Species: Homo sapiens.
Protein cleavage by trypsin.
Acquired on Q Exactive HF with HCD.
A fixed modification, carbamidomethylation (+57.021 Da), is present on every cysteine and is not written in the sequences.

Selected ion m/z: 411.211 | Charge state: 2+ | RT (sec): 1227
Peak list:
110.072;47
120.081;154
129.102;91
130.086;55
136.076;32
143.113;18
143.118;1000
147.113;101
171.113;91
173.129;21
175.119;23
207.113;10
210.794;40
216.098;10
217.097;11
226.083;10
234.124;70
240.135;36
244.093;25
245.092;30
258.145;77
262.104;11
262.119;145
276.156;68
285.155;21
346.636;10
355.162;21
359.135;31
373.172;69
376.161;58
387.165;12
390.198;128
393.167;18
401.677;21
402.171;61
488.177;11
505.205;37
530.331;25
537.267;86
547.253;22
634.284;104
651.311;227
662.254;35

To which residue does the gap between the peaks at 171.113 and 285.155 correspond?
The peaks are 114.042 apart, matching asparagine (N) with residue mass 114.043.

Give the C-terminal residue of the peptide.
Lysine, symbol K.

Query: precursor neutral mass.
First m/z − 1.00728, then × 2: 820.407 Da.

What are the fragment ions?
120.081: Imm-F | 129.102: y1-H2O | 130.086: y1-NH3 | 143.118: a2 | 147.113: y1 | 171.113: b2 | 216.098: internal NE-CO | 226.083: internal NE-H2O | 234.124: internal NF-CO | 244.093: internal NE | 258.145: y2-H2O | 262.119: internal NF | 276.156: y2 | 285.155: b3 | 373.172: y3-NH3 | 376.161: internal NFN | 390.198: y3 | 505.205: internal NFNE | 537.267: y4 | 634.284: y5-NH3 | 651.311: y5

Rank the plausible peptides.
GINFNEK
Chance of being right: 0.99
Runners-up: none found

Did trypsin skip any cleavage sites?
None present.

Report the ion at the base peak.
What appears at m/z 143.118 is a2, namely the first 2 residues (GI), charge 1+, minus CO.

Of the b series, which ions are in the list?
b2 and b3.